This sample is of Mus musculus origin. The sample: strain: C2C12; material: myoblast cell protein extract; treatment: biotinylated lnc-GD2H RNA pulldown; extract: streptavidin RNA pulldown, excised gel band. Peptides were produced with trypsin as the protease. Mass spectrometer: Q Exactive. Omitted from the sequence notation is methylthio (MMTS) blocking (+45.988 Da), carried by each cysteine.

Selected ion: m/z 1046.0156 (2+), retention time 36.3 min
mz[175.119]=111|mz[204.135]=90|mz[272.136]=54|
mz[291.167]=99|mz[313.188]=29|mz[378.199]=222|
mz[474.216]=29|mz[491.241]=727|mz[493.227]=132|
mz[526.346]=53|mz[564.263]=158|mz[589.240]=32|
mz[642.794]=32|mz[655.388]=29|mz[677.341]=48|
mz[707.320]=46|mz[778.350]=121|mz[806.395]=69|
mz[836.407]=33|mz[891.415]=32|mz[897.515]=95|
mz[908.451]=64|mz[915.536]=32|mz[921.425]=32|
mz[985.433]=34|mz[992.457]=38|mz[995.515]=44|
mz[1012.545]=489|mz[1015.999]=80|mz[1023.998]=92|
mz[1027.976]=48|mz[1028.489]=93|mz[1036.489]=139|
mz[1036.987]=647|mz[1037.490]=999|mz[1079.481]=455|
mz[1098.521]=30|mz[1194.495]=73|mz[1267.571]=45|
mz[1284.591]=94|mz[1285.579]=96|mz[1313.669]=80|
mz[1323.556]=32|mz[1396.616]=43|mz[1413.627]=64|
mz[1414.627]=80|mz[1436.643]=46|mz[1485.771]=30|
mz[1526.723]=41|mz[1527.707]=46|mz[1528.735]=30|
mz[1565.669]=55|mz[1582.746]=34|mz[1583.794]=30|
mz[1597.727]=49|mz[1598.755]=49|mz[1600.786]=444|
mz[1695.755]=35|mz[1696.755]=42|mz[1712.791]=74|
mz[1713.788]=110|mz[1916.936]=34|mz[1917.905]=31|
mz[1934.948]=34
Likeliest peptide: KLQRELEDATETADAMNR
Reliability: very high
Formula: C84H143N27O33S | Theoretical neutral mass: 2090.0062 Da | Error: +5.0 ppm | Backbone bonds with an ion: 10 of 17 | Taxon: Mus musculus | Stretches of unproven order: K1-R4, A9-E11, T12-A13, M16-N17
Fragment annotation:
y1+	175.119
y2-NH3+	272.136
y4-NH3+	474.216
y4+	491.241
b4+	526.346
y5-NH3+	589.240
b5+	655.388
y7+	778.350
b15++	836.407
b7+	897.515
b8-NH3+	995.515
b8+	1012.545
precursor-NH3++	1037.490
y10+	1079.481
y11+	1194.495
b11+	1313.669
y12+	1323.556
y13+	1436.643
b13+	1485.771
y14+	1565.669
b14-H2O+	1582.746
b14+	1600.786
b17+	1916.936
Further peaks fit a co-eluting peptide: QAQQERDELADEIANSSGK/2 at m/z 1045.00, with y2+ 204.135, y3+ 291.167, y4+ 378.199, b8+ 985.433, b9+ 1098.521, b11+ 1284.591, b12+ 1413.627